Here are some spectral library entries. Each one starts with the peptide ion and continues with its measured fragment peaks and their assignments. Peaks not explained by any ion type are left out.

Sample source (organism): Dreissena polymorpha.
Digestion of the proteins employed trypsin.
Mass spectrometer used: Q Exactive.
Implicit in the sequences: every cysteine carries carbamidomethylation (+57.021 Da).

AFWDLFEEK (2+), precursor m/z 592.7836
84.081 ... 10% "imm. K-NH3"
86.097 ... 46% "imm. L/I"
102.055 ... 5% "imm. E"
120.081 ... 100% "imm. F"
129.102 ... 17% "y1-H2O+"
130.086 ... 7% "y1-NH3+"
147.113 ... 11% "y1+"
159.092 ... 56% "imm. W"
191.118 ... 62% "a2+"
201.123 ... 5% "int DL-CO"
219.113 ... 9% "b2+"
229.118 ... 4% "int DL"
258.144 ... 8% "y2-H2O+"
274.119 ... 26% "int WD-CO"
276.155 ... 14% "y2+"
277.118 ... 8% "int FE"
302.113 ... 12% "int WD"
306.160 ... 5% "int FW-CO"
334.155 ... 4% "int FW"
376.187 ... 2% "int DLF"
387.186 ... 12% "b3-H2O+"
405.198 ... 8% "b3+"
406.161 ... 4% "int FEE"
415.196 ... 4% "int WDL"
475.216 ... 6% "y7-NH3++"
505.229 ... 5% "int DLFE"
552.269 ... 16% "y4+"
665.352 ... 15% "y5+"
780.377 ... 19% "b6+"
966.455 ... 24% "y7+"
Probability correct: 0.99

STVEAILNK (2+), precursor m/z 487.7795
72.081 ... 100% "imm. V"
74.061 ... 10% "imm. T"
84.045 ... 11% "imm. E-H2O"
84.081 ... 26% "imm. K-NH3"
86.097 ... 99% "imm. L/I"
102.055 ... 13% "imm. E"
129.102 ... 58% "y1-H2O+"
130.086 ... 11% "y1-NH3+"
147.113 ... 26% "y1+"
157.133 ... 10% "int AI-CO"
161.092 ... 53% "a2+"
171.076 ... 28% "b2-H2O+"
173.128 ... 25% "int TV-CO"
183.113 ... 9% "int TV-H2O"
185.128 ... 10% "int AI"
189.087 ... 48% "b2+"
201.088 ... 14% "int EA"
201.123 ... 30% "int TV"
228.135 ... 7% "int LN"
229.118 ... 23% "int VE"
244.130 ... 16% "y2-NH3+"
244.166 ... 6% "y4++"
261.156 ... 54% "y2+"
270.145 ... 27% "b3-H2O+"
296.161 ... 6% "int EAI-H2O"
298.212 ... 6% "int AIL"
300.155 ... 22% "int VEA"
314.171 ... 20% "int EAI"
357.213 ... 7% "y3-NH3+"
374.239 ... 42% "y3+"
413.239 ... 13% "int VEAI"
427.256 ... 6% "int EAIL"
558.360 ... 39% "y5+"
669.392 ... 8% "y6-H2O+"
687.403 ... 45% "y6+"
786.471 ... 29% "y7+"
Probability correct: 0.99

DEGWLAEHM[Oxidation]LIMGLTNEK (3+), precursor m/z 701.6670
147.113 ... 15% "y1+"
159.092 ... 100% "imm. W"
171.113 ... 8% "int GL"
187.087 ... 9% "y3-NH3++"
187.144 ... 9% "int LT-CO"
215.139 ... 8% "int LT"
217.082 ... 82% "a2+"
244.109 ... 26% "int GW"
245.076 ... 57% "b2+"
258.145 ... 16% "y2-H2O+"
267.108 ... 9% "int EH"
276.156 ... 11% "y2+"
302.098 ... 28% "b3+"
338.145 ... 13% "int AEH"
357.191 ... 11% "int GWL"
373.172 ... 12% "y3-NH3+"
390.199 ... 22% "y3+"
451.228 ... 10% "int LAEH"
460.182 ... 14% "a4+"
474.220 ... 8% "y4-NH3+"
485.180 ... 12% "int AEHM[Oxidation]"
488.177 ... 9% "b4+"
491.248 ... 29% "y4+"
604.325 ... 8% "y5+"
661.356 ... 54% "y6+"
776.414 ... 12% "y14-CH4SO++"
792.392 ... 69% "y7+"
808.413 ... 10% "y14++"
905.473 ... 23% "y8+"
1018.561 ... 19% "y9+"
1085.429 ... 10% "b9+"
1101.598 ... 18% "y10-CH4SO+"
1165.604 ... 11% "y10+"
Probability correct: 0.99

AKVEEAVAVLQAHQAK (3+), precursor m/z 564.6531
129.102 ... 100% "y1-H2O+"
130.086 ... 7% "y1-NH3+"
143.118 ... 8% "int AV-CO"
147.113 ... 11% "y1+"
171.113 ... 8% "int AV"
183.113 ... 7% "b2-NH3+"
200.139 ... 20% "b2+"
201.087 ... 5% "int EA"
201.123 ... 13% "y2-NH3+"
209.103 ... 5% "int AH"
218.150 ... 5% "y2+"
229.118 ... 15% "int VE"
242.149 ... 7% "int LQ"
259.092 ... 3% "int EE"
266.124 ... 9% "int HQ"
281.197 ... 5% "b3-H2O+"
299.210 ... 9% "b3+"
312.120 ... 6% "int EEA-H2O"
328.196 ... 8% "y3-H2O+"
329.182 ... 11% "y3-NH3+"
330.130 ... 9% "int EEA"
333.172 ... 3% "y6-NH3++"
337.161 ... 14% "int QAH"
346.209 ... 11% "y3+"
358.161 ... 8% "int VEE"
398.226 ... 5% "y7++"
428.249 ... 2% "b4+"
429.197 ... 11% "int VEEA"
447.764 ... 2% "y8++"
450.245 ... 3% "int LQAH"
483.269 ... 20% "y4+"
554.303 ... 25% "y5+"
557.295 ... 4% "b5+"
610.321 ... 2% "b6-H2O+"
628.330 ... 15% "b6+"
665.339 ... 12% "y6-NH3+"
682.361 ... 22% "y6+"
727.400 ... 15% "b7+"
795.449 ... 38% "y7+"
798.437 ... 24% "b8+"
894.517 ... 13% "y8+"
897.506 ... 9% "b9+"
965.553 ... 24% "y9+"
1064.619 ... 5% "y10+"
Probability correct: 0.99

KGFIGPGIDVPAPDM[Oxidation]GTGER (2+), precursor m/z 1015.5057
175.119 ... 16% "y1+"
186.123 ... 5% "b2+"
315.179 ... 6% "b3-H2O+"
333.193 ... 9% "b3+"
383.193 ... 6% "int PGID"
418.282 ... 27% "a4+"
446.277 ... 38% "b4+"
485.289 ... 6% "b5-H2O+"
503.297 ... 23% "b5+"
602.290 ... 38% "y6-CH4SO+"
657.363 ... 5% "b7+"
666.284 ... 20% "y6+"
742.465 ... 4% "a8+"
747.388 ... 14% "b15-H2O++"
770.452 ... 17% "b8+"
814.367 ... 13% "y8-CH4SO+"
878.369 ... 16% "y8+"
885.484 ... 42% "b9+"
956.553 ... 6% "a10+"
982.456 ... 64% "y10-CH4SO+"
983.501 ... 100% "precursor-CH4SO++"
984.551 ... 26% "b10+"
1006.500 ... 5% "precursor-H2O++"
1046.456 ... 58% "y10+"
1081.525 ... 41% "y11-CH4SO+"
1145.541 ... 35% "y11+"
1152.638 ... 13% "b12+"
1196.554 ... 24% "y12-CH4SO+"
1260.546 ... 18% "y12+"
1309.634 ... 5% "y13-CH4SO+"
1364.712 ... 12% "b14+"
1366.661 ... 5% "y14-CH4SO+"
1463.715 ... 39% "y15-CH4SO+"
1527.712 ... 20% "y15+"
1584.717 ... 24% "y16+"
Probability correct: 0.99